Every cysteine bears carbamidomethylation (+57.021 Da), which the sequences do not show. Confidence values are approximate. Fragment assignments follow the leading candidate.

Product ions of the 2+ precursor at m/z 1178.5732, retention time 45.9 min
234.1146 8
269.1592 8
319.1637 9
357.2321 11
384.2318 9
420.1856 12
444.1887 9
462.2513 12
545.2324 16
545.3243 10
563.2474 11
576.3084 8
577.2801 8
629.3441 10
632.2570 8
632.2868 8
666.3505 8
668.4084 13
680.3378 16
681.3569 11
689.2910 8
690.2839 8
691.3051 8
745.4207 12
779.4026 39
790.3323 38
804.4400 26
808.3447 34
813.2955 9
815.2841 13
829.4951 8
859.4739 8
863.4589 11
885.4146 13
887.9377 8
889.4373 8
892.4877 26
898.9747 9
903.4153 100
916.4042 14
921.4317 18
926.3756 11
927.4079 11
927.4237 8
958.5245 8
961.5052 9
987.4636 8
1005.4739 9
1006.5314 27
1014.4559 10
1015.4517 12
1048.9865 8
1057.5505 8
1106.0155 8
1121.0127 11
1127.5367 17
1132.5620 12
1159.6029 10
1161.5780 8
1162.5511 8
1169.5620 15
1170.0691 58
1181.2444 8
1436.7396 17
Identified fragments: no assignments
Candidates, best first: unknown

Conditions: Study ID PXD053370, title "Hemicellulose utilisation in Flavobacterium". Organism: Flavobacterium sp. F52. Conditions of this sample: strain: DSM2064 (UW101); material: whole cells; medium: minimal A medium with glucose. Digested with trypsin. Instrument used: Orbitrap Fusion.